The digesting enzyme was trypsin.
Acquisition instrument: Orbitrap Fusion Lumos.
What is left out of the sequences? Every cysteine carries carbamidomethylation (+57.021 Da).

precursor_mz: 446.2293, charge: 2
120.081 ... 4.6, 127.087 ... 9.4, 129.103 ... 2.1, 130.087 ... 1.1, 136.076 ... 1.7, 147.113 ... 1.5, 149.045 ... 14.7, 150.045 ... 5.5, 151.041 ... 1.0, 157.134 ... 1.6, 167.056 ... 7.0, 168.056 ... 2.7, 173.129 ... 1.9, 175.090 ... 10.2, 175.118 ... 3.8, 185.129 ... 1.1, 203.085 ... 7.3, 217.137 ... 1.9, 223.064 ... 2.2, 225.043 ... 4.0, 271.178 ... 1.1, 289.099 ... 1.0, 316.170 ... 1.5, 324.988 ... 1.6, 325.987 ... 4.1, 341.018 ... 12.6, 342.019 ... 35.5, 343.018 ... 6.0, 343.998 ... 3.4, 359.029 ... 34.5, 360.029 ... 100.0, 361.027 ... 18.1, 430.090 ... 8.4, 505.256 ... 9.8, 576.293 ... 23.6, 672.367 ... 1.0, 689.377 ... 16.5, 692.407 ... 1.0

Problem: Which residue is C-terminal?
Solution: R, that is, arginine.

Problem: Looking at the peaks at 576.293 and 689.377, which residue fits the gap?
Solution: The spacing comes out at 113.084. That corresponds to leucine or isoleucine (L/I), residue mass 113.084.

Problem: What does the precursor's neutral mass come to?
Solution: Mass (neutral) 890.444 Da, computed as (m/z − 1.00728) × 2.

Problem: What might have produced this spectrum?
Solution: AMIAGCLR
Confidence: 99%
Also possible: none found

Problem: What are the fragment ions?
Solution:
- a2, 175.09
- y1, 175.12
- b2, 203.09
- y2-NH3, 271.18
- internal AGC, 289.10
- b3, 316.17
- y4, 505.26
- y5, 576.29
- y6, 689.38

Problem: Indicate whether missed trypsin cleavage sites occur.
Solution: Missed cleavages: none.

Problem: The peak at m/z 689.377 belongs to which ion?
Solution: The peak at m/z 689.377 is y6: the last 6 residues (IAGCLR), charge 1+.

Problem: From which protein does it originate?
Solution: Iron-containing alcohol dehydrogenase (VC_1147, Q9KSV9), residues 230 to 237.

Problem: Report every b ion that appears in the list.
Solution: b2 and b3.